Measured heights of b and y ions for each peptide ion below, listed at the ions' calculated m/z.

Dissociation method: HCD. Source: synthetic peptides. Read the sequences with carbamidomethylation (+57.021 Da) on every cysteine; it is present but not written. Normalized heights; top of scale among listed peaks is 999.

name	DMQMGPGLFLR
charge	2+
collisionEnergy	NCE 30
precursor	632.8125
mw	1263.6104
| Peak m/z | RelativeIntensity | annotation |
| ----- | ----- | ----- |
| 175.119 | 79 | y1 |
| 247.075 | 199 | b2 |
| 288.203 | 54 | y2 |
| 351.719 | 67 | y6++ |
| 375.133 | 354 | b3 |
| 380.229 | 36 | y7++ |
| 435.271 | 160 | y3 |
| 506.174 | 39 | b4 |
| 509.779 | 30 | y9++ |
| 548.355 | 31 | y4 |
| 563.195 | 34 | b5 |
| 605.377 | 43 | y5 |
| 702.430 | 508 | y6 |
| 759.451 | 999 | y7 |
| 890.492 | 714 | y8 |
| 1018.550 | 174 | y9 |

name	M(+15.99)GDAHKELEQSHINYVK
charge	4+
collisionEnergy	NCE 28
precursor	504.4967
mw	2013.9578
| Peak m/z | RelativeIntensity | annotation |
| ----- | ----- | ----- |
| 147.113 | 581 | y1 |
| 205.064 | 41 | b2 |
| 246.181 | 122 | y2 |
| 328.645 | 38 | b6++ |
| 387.219 | 130 | y6++ |
| 409.245 | 39 | y3 |
| 430.735 | 124 | y7++ |
| 460.538 | 48 | b12+++ |
| 494.764 | 140 | y8++ |
| 496.600 | 347 | y12+++ |
| 498.233 | 54 | b13+++ |
| 523.287 | 264 | y4 |
| 536.247 | 226 | b14+++ |
| 542.286 | 251 | y13+++ |
| 559.285 | 315 | y9++ |
| 565.965 | 270 | y14+++ |
| 604.308 | 255 | y15+++ |
| 615.828 | 466 | y10++ |
| 621.775 | 43 | b11++ |
| 623.315 | 999 | y16+++ |
| 680.349 | 461 | y11++ |
| 690.304 | 141 | b12++ |
| 744.396 | 203 | y12++ |
| 773.430 | 56 | y6 |
| 803.868 | 164 | b14++ |
| 860.462 | 141 | y7 |
| 885.399 | 72 | b15++ |

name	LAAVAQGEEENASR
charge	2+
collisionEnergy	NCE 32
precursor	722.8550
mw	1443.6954
| Peak m/z | RelativeIntensity | annotation |
| ----- | ----- | ----- |
| 175.119 | 57 | y1 |
| 185.128 | 552 | b2 |
| 256.166 | 999 | b3 |
| 262.151 | 63 | y2 |
| 333.188 | 49 | y3 |
| 355.234 | 190 | b4 |
| 426.271 | 77 | b5 |
| 447.231 | 114 | y4 |
| 510.223 | 39 | y9++ |
| 545.742 | 38 | y10++ |
| 554.330 | 28 | b6 |
| 576.274 | 109 | y5 |
| 595.276 | 19 | y11++ |
| 611.351 | 9 | b7 |
| 630.794 | 10 | y12++ |
| 666.313 | 4 | y13++ |
| 705.316 | 180 | y6 |
| 740.394 | 2 | b8 |
| 834.359 | 111 | y7 |
| 869.436 | 2 | b9 |
| 891.380 | 777 | y8 |
| 1019.439 | 409 | y9 |
| 1090.476 | 885 | y10 |
| 1112.522 | 2 | b11 |
| 1183.559 | 2 | b12 |
| 1189.544 | 142 | y11 |
| 1260.582 | 87 | y12 |
| 1331.619 | 16 | y13 |

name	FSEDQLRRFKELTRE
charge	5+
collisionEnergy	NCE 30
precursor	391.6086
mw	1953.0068
| Peak m/z | RelativeIntensity | annotation |
| ----- | ----- | ----- |
| 148.060 | 53 | y1 |
| 235.108 | 18 | b2 |
| 304.162 | 41 | y2 |
| 405.209 | 127 | y3 |
| 449.933 | 48 | y10+++ |
| 492.620 | 278 | y11+++ |
| 518.293 | 73 | y4 |
| 530.962 | 999 | y12+++ |
| 539.804 | 17 | y8++ |
| 573.976 | 743 | y13+++ |
| 647.336 | 36 | y5 |
| 775.431 | 17 | y6 |

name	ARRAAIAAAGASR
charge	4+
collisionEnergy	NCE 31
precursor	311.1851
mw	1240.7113
| Peak m/z | RelativeIntensity | annotation |
| ----- | ----- | ----- |
| 167.098 | 38 | y3++ |
| 175.119 | 266 | y1 |
| 192.627 | 40 | b3++ |
| 195.608 | 16 | y4++ |
| 228.146 | 36 | b2 |
| 262.151 | 495 | y2 |
| 263.664 | 171 | b5++ |
| 320.206 | 281 | b6++ |
| 333.188 | 205 | y3 |
| 355.725 | 999 | b7++ |
| 390.210 | 906 | y4 |
| 391.243 | 671 | b8++ |
| 426.762 | 131 | b9++ |
| 455.272 | 72 | b10++ |
| 461.247 | 169 | y5 |
| 526.321 | 38 | b5 |
| 639.405 | 76 | b6 |
| 710.442 | 92 | b7 |
| 781.479 | 23 | b8 |

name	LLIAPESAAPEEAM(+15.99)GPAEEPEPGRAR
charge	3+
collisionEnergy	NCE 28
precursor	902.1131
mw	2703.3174
| Peak m/z | RelativeIntensity | annotation |
| ----- | ----- | ----- |
| 175.119 | 18 | y1 |
| 227.175 | 633 | b2 |
| 278.669 | 22 | y5++ |
| 340.259 | 368 | b3 |
| 391.717 | 23 | y7++ |
| 411.297 | 138 | b4 |
| 556.331 | 54 | y5 |
| 633.315 | 12 | y12++ |
| 637.392 | 5 | b6 |
| 706.833 | 6 | y13++ |
| 742.352 | 27 | y14++ |
| 782.427 | 42 | y7 |
| 795.461 | 10 | b8 |
| 806.873 | 16 | y15++ |
| 919.921 | 303 | y17++ |
| 955.439 | 118 | y18++ |
| 990.958 | 65 | y19++ |
| 1034.474 | 156 | y20++ |
| 1098.995 | 61 | y21++ |
| 1147.521 | 999 | y22++ |
| 1183.040 | 274 | y23++ |
| 1239.582 | 143 | y24++ |
| 1483.696 | 6 | y14 |

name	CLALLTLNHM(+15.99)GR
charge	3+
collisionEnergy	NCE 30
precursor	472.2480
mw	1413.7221
| Peak m/z | RelativeIntensity | annotation |
| ----- | ----- | ----- |
| 175.119 | 346 | y1 |
| 232.140 | 72 | y2 |
| 258.621 | 47 | y4++ |
| 274.122 | 476 | b2 |
| 315.642 | 155 | y5++ |
| 345.159 | 488 | b3 |
| 372.185 | 210 | y6++ |
| 379.176 | 73 | y3 |
| 422.708 | 542 | y7++ |
| 458.243 | 73 | b4 |
| 479.250 | 692 | y8++ |
| 516.235 | 296 | y4 |
| 535.792 | 414 | y9++ |
| 571.311 | 999 | y10++ |
| 627.853 | 85 | y11++ |
| 630.278 | 643 | y5 |
| 743.362 | 248 | y6 |
| 844.409 | 475 | y7 |
| 957.493 | 212 | y8 |

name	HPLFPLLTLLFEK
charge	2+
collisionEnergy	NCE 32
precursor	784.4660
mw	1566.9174
| Peak m/z | RelativeIntensity | annotation |
| ----- | ----- | ----- |
| 147.113 | 231 | y1 |
| 235.119 | 999 | b2 |
| 276.155 | 199 | y2 |
| 348.203 | 131 | b3 |
| 409.750 | 18 | b7++ |
| 423.224 | 330 | y3 |
| 460.274 | 59 | b8++ |
| 495.271 | 180 | b4 |
| 536.308 | 179 | y4 |
| 537.334 | 92 | y9++ |
| 610.868 | 33 | y10++ |
| 667.410 | 36 | y11++ |
| 705.408 | 33 | b6 |
| 715.937 | 29 | y12++ |
| 750.440 | 139 | y6 |
| 818.492 | 68 | b7 |
| 863.524 | 93 | y7 |
| 919.540 | 108 | b8 |
| 976.608 | 28 | y8 |
| 1032.624 | 120 | b9 |
| 1073.661 | 587 | y9 |
| 1145.708 | 103 | b10 |
| 1220.729 | 289 | y10 |
| 1333.813 | 140 | y11 |
| 1430.866 | 157 | y12 |

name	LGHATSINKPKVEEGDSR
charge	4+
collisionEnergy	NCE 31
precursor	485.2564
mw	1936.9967
| Peak m/z | RelativeIntensity | annotation |
| ----- | ----- | ----- |
| 171.113 | 81 | b2 |
| 175.119 | 103 | y1 |
| 262.151 | 999 | y2 |
| 308.172 | 189 | b3 |
| 308.175 | 189 | b9+++ |
| 339.505 | 34 | y9+++ |
| 377.178 | 67 | y3 |
| 379.209 | 75 | b4 |
| 420.218 | 96 | y11+++ |
| 434.199 | 345 | y4 |
| 460.228 | 127 | y8++ |
| 480.257 | 53 | b5 |
| 502.275 | 68 | b14+++ |
| 508.754 | 790 | y9++ |
| 520.606 | 69 | y14+++ |
| 521.283 | 43 | b15+++ |
| 544.285 | 138 | y15+++ |
| 559.625 | 165 | b16+++ |
| 563.242 | 397 | y5 |
| 567.289 | 302 | b6 |
| 572.801 | 212 | y10++ |
| 574.333 | 54 | b11++ |
| 589.971 | 148 | y16+++ |
| 608.978 | 284 | y17+++ |
| 629.823 | 398 | y11++ |
| 680.373 | 90 | b7 |
| 686.365 | 61 | y12++ |
| 692.285 | 186 | y6 |
| 729.881 | 121 | y13++ |
| 780.405 | 78 | y14++ |
| 791.353 | 181 | y7 |
| 794.416 | 72 | b8 |
| 815.923 | 81 | y15++ |
| 1016.501 | 200 | y9 |

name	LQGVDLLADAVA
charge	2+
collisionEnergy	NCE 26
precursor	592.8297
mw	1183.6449
| Peak m/z | RelativeIntensity | annotation |
| ----- | ----- | ----- |
| 189.123 | 230 | y2 |
| 242.150 | 147 | b2 |
| 626.351 | 294 | b6 |
| 739.435 | 280 | b7 |
| 925.499 | 999 | b9 |
| 996.536 | 915 | b10 |

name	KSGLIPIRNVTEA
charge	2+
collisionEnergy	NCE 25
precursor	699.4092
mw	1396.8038
| Peak m/z | RelativeIntensity | annotation |
| ----- | ----- | ----- |
| 216.134 | 66 | b2 |
| 219.098 | 16 | y2 |
| 273.156 | 13 | b3 |
| 320.145 | 34 | y3 |
| 386.240 | 111 | b4 |
| 450.251 | 6 | y8++ |
| 490.306 | 8 | b9++ |
| 499.324 | 518 | b5 |
| 533.257 | 5 | y5 |
| 539.840 | 100 | b10++ |
| 590.364 | 159 | b11++ |
| 596.377 | 7 | b6 |
| 654.885 | 310 | b12++ |
| 689.358 | 37 | y6 |
| 709.461 | 20 | b7 |
| 802.442 | 16 | y7 |
| 865.562 | 7 | b8 |
| 899.495 | 999 | y8 |
| 979.605 | 7 | b9 |
| 1012.579 | 154 | y9 |
| 1078.673 | 31 | b10 |
| 1125.663 | 19 | y10 |
| 1179.721 | 19 | b11 |
| 1182.684 | 96 | y11 |
| 1269.716 | 157 | y12 |